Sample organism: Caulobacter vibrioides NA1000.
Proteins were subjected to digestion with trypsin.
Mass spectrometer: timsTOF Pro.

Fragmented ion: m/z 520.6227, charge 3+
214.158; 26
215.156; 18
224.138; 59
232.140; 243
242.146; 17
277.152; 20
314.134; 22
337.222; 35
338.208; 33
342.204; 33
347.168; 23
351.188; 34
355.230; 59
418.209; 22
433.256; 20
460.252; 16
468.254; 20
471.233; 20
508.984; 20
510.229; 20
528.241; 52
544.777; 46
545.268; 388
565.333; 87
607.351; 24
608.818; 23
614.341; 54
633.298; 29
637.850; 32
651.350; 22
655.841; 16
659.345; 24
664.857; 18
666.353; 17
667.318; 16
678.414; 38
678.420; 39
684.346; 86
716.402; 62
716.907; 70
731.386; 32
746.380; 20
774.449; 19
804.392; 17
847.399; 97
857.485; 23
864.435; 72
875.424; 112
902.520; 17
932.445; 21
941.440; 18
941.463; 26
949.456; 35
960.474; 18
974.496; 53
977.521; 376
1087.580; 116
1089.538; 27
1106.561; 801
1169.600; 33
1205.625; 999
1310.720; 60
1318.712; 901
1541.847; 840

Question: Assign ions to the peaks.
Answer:
214.158 → a(2)
224.138 → b(2)-18
232.140 → y(2)
242.146 → b(2)
314.134 → int. PTD
337.222 → b(3)-18
338.208 → b(3)-17
342.204 → int. IVE
347.168 → y(3)
351.188 → y(6)^2+
355.230 → b(3)
433.256 → int. LYR
528.241 → y(5)-17
544.777 → y(9)-18^2+
545.268 → y(5)
565.333 → b(5)-18
607.351 → b(10)^2+
651.350 → y(11)-17^2+
664.857 → b(11)^2+
678.420 → b(6)-18
684.346 → y(6)-17
716.402 → y(12)^2+
716.907 → y(12)^2+ M+1
847.399 → y(7)-17
864.435 → y(7)
977.521 → y(8)
1089.538 → y(9)-17
1106.561 → y(9)
1205.625 → y(10)
1310.720 → b(11)-18
1318.712 → y(11)

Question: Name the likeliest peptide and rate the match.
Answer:
1. QLIVELYRPTDGR, 99%

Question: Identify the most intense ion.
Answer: The peak at m/z 1205.625 is y(10): the last 10 residues (VELYRPTDGR), charge 1+.

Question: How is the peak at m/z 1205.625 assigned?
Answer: The peak at m/z 1205.625 is assigned to y(10), which represents the last 10 residues (VELYRPTDGR), charge 1+.

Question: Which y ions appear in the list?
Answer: y2, y3, y5, y6, y7, y8, y9, y10, y11 and y12.

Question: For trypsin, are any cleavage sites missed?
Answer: None.